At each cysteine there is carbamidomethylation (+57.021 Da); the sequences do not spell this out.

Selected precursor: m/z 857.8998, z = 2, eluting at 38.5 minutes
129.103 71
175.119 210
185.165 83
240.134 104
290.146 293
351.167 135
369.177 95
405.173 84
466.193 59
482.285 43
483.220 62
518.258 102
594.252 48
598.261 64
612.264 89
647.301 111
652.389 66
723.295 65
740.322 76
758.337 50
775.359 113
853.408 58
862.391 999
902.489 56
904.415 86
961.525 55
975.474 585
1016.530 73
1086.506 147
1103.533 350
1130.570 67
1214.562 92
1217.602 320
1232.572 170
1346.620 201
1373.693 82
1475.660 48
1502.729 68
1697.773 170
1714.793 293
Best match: [-17.0265]-QKENEQISQELDDR (prob. 0.99)
Monoisotopic mass: 1713.7806 Da; Mass error: +2.6 ppm; Intensity explained: 78%; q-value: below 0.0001; Neutral mass: 1713.785 Da; Order not shown by the fragments: Q1-K2
Annotated peaks: y1 175.119; b2 240.134; y2 290.146; b3-18 351.167; b3 369.177; y3 405.173; b4-17 466.193; b4 483.220; y4 518.258; b5-18 594.252; b5 612.264; y5 647.301; b6-17 723.295; b6 740.322; y6-17 758.337; y6 775.359; b7 853.408; y7 862.391; y8 975.474; y9-17 1086.506; y9 1103.533; y10-18 1214.562; y10 1232.572; y11 1346.620; y12 1475.660; precursor 1714.793
Further peaks fit a co-eluting peptide: VIEGVSNNSYGIHVAR, charge 2, m/z 857.95; its peaks: y4 482.285; y6 652.389; y8 902.489; y9 1016.530; y10 1130.570; y11 1217.602; y13 1373.693; y14 1502.729

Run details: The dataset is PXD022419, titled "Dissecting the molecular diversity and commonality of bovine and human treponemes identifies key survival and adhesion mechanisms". Sample conditions: organism: Treponema phagedenis; material: cell pellet. Proteolysis was carried out with trypsin. MS/MS acquired on Q Exactive.